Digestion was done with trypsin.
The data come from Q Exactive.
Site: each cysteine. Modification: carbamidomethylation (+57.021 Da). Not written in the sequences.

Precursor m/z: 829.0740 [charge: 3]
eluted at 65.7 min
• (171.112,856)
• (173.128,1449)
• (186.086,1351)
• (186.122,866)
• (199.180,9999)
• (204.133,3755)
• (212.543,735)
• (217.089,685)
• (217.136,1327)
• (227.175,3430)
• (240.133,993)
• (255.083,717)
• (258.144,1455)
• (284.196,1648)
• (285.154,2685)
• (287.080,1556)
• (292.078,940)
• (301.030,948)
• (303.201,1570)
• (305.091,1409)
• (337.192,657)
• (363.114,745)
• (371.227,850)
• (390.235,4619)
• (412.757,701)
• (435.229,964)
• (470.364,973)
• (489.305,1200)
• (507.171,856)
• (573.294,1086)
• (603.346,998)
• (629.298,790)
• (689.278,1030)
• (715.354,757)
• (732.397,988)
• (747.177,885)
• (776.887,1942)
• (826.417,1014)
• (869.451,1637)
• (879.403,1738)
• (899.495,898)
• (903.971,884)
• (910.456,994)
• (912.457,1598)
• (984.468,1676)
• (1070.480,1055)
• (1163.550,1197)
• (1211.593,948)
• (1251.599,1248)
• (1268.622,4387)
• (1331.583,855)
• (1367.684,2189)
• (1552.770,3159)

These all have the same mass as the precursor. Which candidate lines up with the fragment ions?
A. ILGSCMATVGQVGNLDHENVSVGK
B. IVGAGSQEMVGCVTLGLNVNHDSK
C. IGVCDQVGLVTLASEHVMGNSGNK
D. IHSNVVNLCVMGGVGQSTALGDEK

Answer: A

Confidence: very high
Assignments: 199.18 is a2; 390.24 is y4; 1268.62 is y12; 204.13 is y2; 227.18 is b2; 1552.77 is y15; 285.15 is internal VGQ; 1367.68 is y13; 776.89 is y15++; 984.47 is y9; 284.20 is b3; 869.45 is y8; 912.46 is y18++; 303.20 is y3; 287.08 is internal GSC-H2O; 258.14 is internal LGS; 305.09 is internal GSC; 186.09 is internal GQ; 1251.60 is y12-NH3; 489.31 is y5; 826.42 is y16++; 603.35 is y6; 240.13 is internal LGS-H2O; 732.40 is y7; 435.23 is y8++; 1211.59 is y11; 292.08 is internal CM; 186.12 is y2-H2O; 171.11 is internal LG; 371.23 is b4; 715.35 is y7-NH3; 363.11 is internal CMA